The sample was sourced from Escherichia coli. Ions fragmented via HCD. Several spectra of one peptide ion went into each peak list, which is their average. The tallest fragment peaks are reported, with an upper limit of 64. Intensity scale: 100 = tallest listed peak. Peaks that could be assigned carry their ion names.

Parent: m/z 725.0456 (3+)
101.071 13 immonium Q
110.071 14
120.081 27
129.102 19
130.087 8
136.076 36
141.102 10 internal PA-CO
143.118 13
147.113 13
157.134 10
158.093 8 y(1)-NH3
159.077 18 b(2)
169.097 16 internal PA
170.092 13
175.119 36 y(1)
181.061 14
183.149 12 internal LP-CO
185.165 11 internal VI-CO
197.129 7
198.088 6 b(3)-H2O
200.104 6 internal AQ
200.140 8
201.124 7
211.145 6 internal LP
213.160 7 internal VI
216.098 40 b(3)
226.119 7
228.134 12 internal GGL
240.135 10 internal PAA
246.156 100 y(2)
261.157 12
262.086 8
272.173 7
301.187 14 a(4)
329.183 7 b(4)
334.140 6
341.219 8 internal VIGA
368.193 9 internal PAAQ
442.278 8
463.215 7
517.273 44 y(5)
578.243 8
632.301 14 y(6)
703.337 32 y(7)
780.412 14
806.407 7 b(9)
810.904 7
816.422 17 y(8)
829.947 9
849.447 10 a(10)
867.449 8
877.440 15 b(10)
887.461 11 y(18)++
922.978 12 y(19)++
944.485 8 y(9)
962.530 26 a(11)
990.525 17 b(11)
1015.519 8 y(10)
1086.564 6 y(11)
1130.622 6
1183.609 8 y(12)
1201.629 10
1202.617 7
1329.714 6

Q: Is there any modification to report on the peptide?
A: Yes. To be listed: a sodium ion in place of a proton on D6.

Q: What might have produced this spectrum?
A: TGGLADVIGALPAAQIADGVDAR with a sodium ion in place of a proton (+21.982 Da); the site is not settled (99%)

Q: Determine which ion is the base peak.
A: Assignment for m/z 246.156: y(2), i.e. the last 2 residues (AR), charge 1+.

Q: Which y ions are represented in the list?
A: y1, y2, y5, y6, y7, y8, y9, y10, y11, y12, y18 and y19.

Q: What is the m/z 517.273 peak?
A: At m/z 517.273 the ion is y(5), which denotes the last 5 residues (GVDAR), charge 1+.

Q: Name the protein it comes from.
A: Glycogen synthase (glgA, P0A6U8), residues 16 to 38.